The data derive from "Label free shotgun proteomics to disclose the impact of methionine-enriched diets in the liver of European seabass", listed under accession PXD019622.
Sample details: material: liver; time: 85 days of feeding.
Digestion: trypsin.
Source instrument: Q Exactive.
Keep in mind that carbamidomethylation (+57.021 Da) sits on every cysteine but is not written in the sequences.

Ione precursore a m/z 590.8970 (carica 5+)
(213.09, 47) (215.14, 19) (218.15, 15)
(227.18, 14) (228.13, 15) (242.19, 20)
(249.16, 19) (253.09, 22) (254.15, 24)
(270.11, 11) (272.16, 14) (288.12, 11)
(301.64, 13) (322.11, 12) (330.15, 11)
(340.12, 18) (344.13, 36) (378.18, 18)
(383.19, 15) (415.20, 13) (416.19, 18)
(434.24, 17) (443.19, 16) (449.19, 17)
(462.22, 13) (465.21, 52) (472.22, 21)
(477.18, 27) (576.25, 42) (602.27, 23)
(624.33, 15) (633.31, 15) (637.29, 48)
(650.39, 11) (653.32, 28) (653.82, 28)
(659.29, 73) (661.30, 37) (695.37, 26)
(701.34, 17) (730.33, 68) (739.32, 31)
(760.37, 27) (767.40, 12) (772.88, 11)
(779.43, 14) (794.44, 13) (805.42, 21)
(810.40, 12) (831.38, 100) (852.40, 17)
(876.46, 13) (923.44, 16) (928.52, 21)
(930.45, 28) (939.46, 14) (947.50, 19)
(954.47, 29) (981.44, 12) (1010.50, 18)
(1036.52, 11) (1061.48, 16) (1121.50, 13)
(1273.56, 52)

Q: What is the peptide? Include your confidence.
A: ALSDHHVYLEGTLLKPN(+0.98)MVTAGHSCAK
Conf.: 0.98

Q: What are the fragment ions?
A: 218.15 -> y2 +AK, 378.18 -> y3 +C, 465.21 -> y4 +S, 602.27 -> y5 +H, 301.64 -> y5++, 659.29 -> y6 +G, 330.15 -> y6++, 730.33 -> y7 +A, 831.38 -> y8 +T, 416.19 -> y8++, 930.45 -> y9 +V, 1061.48 -> y10 +M, 1273.56 -> y12 +PN(+0.98), 637.29 -> y12++, 701.34 -> y13++ +K, 272.16 -> b3 +ALS, 661.30 -> b6 +DHH, 760.37 -> b7 +V, 923.44 -> b8 +Y, 462.22 -> b8++, 1036.52 -> b9 +L, 254.15 -> b3-H2O, 653.32 -> b12-H2O++, 633.31 -> a6, 213.09 -> internal PN(+0.98), 215.14 -> internal TL, 227.18 -> internal LL, 242.19 -> internal LK, 253.09 -> internal DH, 270.11 -> internal EGT-H2O, 288.12 -> internal EGT, 322.11 -> internal SDH-H2O, 340.12 -> internal SDH, 344.13 -> internal PN(+0.98)M, 443.19 -> internal PN(+0.98)MV, 472.22 -> internal KPN(+0.98)M, 477.18 -> internal SDHH, 653.82 -> b12-H2O++ iso1

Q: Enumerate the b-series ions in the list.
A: b3, b6, b7, b8 and b9.

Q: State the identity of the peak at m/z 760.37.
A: The identity of the m/z 760.37 peak is b7: the first 7 residues (ALSDHHV), charge 1+.

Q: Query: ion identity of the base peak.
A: m/z 831.38 represents y8, namely the last 8 residues (TAGHSCAK), charge 1+.

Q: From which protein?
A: Fructose-bisphosphate aldolase (aldob, A0A8C4EGH7), residues 264 to 290.